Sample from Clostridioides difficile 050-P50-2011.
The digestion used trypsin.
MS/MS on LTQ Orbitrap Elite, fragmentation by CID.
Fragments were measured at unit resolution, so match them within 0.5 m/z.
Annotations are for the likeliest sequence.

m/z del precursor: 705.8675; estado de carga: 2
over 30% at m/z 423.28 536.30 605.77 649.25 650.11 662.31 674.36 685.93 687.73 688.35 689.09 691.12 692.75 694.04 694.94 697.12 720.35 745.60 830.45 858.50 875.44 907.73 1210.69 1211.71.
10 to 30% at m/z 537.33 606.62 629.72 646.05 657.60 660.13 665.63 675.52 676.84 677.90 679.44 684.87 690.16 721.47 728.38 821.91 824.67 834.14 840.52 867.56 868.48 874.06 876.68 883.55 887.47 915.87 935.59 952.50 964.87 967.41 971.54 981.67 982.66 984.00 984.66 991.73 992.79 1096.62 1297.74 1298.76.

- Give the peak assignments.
  - 423.28: y3
- 536.30: y4
- 649.25: y5
- 720.35: y6
- 867.56: y7
- 981.67: y8
- 1096.62: y9
- 1210.69: y10
- 605.77: y10++
- 1297.74: y11
- 691.12: b6
- 875.44: b8
- 971.54: b9-NH3
- 697.12: precursor-H2O++
- 537.33: y4 M+1
- 650.11: y5 M+1
- 721.47: y6 M+1
- 1211.71: y10 M+1

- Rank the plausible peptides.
  ISNDNFAIIFEK (confidence 99%)

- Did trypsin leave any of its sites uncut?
  No.